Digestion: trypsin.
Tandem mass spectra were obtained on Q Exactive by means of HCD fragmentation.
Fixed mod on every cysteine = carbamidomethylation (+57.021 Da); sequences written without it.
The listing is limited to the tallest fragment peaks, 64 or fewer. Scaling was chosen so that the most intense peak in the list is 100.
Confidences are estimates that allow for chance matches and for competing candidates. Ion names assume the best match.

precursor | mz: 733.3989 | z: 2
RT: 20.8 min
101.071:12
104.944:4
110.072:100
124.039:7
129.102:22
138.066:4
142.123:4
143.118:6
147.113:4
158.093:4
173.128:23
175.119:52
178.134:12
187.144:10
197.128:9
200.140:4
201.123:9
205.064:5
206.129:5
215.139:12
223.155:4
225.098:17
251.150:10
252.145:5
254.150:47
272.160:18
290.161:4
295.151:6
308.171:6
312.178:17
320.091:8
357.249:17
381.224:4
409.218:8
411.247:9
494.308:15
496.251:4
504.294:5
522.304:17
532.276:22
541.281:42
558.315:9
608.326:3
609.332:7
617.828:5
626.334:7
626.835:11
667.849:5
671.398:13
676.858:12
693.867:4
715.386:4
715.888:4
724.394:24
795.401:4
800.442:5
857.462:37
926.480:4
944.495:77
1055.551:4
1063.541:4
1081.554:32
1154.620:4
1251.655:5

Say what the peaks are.
110.072 imm H; 944.495 y8; 175.119 y1; 254.150 b3-H2O; 541.281 y9^2+; 857.462 y7; 1081.554 y9; 724.394 parent-H2O^2+; 532.276 y9-H2O^2+; 272.160 b3; 225.098 internal HS; 312.178 y2; 522.304 b5; 494.308 a5; 671.398 y5; 676.858 y12^2+; 215.139 b2; 251.150 internal LH; 187.144 a2; 558.315 y4; 411.247 y3; 197.128 b2-H2O; 409.218 internal TGLH; 626.334 y11^2+; 609.332 b6; 295.151 y2-NH3; 308.171 internal GLH; 667.849 y12-H2O^2+; 800.442 y6; 504.294 b5-H2O; 1251.655 y11; 1063.541 y9-H2O; 158.093 y1-NH3; 1055.551 b10; 1154.620 b11; 223.155 internal LH-CO; 926.480 y8-H2O; 795.401 b8

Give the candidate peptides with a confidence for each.
LTGLHSGELFVHR (prob. 0.99)

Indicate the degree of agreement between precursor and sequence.
Calculated m/z: 733.3991; error: -0.3 ppm.

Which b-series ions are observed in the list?
b2, b3, b5, b6, b8, b10 and b11.

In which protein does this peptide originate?
Carbonic anhydrase (can, B6ELE8), residues 52 to 64.